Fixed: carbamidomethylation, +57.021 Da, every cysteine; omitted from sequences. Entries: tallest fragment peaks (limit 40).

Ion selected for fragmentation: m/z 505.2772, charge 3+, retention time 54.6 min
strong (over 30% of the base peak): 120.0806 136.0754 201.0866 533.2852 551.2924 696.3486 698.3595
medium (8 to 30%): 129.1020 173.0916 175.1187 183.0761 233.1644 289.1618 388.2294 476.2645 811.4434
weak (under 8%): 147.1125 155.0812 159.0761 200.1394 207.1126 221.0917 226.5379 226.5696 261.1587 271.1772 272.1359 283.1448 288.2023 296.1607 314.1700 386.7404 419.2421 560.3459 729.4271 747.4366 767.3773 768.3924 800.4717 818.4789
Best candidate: AKLLYGTAYGGMIR 99%
PTMs: none
Elemental formula: C69H112N18O18S
Precursor mass error: -1.6 ppm
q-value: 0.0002
Neutral mass: 1512.810 Da
Stretches of unproven order: A1-K2, L3-T7
Interpreted peaks: 136.08 -> immonium Y | 175.12 -> y1 | 200.14 -> b2 | 271.18 -> y2-NH3 | 288.20 -> y2 | 419.24 -> y3 | 476.26 -> y4 | 533.29 -> y5 | 696.35 -> y6 | 729.43 -> b7-H2O | 747.44 -> b7 | 800.47 -> b8-H2O | 818.48 -> b8
Probably co-isolated: EALFYVNR/2 at m/z 506.27, with 201.09 -> b2 | 289.16 -> y2 | 314.17 -> b3 | 388.23 -> y3 | 551.29 -> y4 | 698.36 -> y5 | 811.44 -> y6

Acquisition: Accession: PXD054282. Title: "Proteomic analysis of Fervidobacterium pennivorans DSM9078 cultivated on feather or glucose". The sample under study is from Fervidobacterium pennivorans DSM 9078. The proteins were cleaved with trypsin. Instrument = Orbitrap Exploris 480.